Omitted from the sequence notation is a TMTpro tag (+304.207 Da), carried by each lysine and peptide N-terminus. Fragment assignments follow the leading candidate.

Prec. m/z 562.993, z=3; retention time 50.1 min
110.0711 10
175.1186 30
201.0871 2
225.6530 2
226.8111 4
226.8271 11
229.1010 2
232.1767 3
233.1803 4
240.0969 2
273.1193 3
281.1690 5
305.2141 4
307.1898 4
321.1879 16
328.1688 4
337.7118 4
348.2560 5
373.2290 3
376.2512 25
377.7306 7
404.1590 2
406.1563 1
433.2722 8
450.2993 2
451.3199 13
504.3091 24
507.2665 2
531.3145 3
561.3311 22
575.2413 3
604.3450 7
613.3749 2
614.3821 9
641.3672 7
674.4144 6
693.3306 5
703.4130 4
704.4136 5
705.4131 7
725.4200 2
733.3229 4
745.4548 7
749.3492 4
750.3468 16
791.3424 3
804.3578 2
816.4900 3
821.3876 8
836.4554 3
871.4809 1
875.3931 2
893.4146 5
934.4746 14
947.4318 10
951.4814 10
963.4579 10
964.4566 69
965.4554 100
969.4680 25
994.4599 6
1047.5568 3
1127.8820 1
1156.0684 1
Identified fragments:
y1	451.3199
y2	614.3821
y4	871.4809
b1	433.2722
b2	561.3311
b3	674.4144
b4	745.4548
b5	816.4900
y3-NH3	725.4200
tag ion	305.2141
Peptide call: QQLAAEQYK
Probability: 90%
Formula: C63[13C]14H125N15[15N]4O22 | Monoisotopic mass: 1685.9598 Da | Matched intensity: 13% | Bond coverage: 7 of 8 | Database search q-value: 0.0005 | Precursor neutral mass: 1685.957 Da | Order taken from the database: E6-Q7

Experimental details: Digested with trypsin. Instrument: Orbitrap Fusion Lumos.